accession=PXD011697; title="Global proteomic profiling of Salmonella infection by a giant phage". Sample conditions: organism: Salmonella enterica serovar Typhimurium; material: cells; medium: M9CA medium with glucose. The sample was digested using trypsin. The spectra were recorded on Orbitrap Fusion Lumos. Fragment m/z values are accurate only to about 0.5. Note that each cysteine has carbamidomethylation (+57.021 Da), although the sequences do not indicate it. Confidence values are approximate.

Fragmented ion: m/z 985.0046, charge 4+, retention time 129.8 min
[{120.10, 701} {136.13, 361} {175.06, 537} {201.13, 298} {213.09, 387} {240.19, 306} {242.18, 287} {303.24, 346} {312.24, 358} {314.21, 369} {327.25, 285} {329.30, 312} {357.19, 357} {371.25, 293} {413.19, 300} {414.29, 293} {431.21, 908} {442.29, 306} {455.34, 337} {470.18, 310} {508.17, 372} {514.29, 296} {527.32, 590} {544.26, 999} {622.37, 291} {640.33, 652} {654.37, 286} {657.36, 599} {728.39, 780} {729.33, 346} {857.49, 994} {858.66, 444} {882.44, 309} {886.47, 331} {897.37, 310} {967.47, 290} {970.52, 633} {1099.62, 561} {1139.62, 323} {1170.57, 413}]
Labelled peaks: y1 175.06, y2 303.24, y3 431.21, y4 544.26, y5 657.36, y5^2 329.30, y6 728.39, y7 857.49, y8 970.52, y9 1099.62, y10 1170.57, b2 201.13, b4 357.19, b5 470.18, b6 527.32, b7 640.33, b9 882.44, b11 1139.62, y3-18 413.19, b7-18 622.37, immonium F 120.10, y6+i 729.33, y7+i 858.66
Ranking: {"ISGVLGLLEQEPDVFLQSGAQANDGEVAEIEALIQQR": "probable"}
PTMs: none
Elemental formula: C171H278N46O60
Monoisotopic mass: 3936.0116 Da
Mass error: -5.7 ppm
Matched intensity: 69%
Cleavages seen: 17 of 36
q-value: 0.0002
Order not shown by the fragments: I1-S2, G3-V4, L8-E9, Q10-E11, P12-V27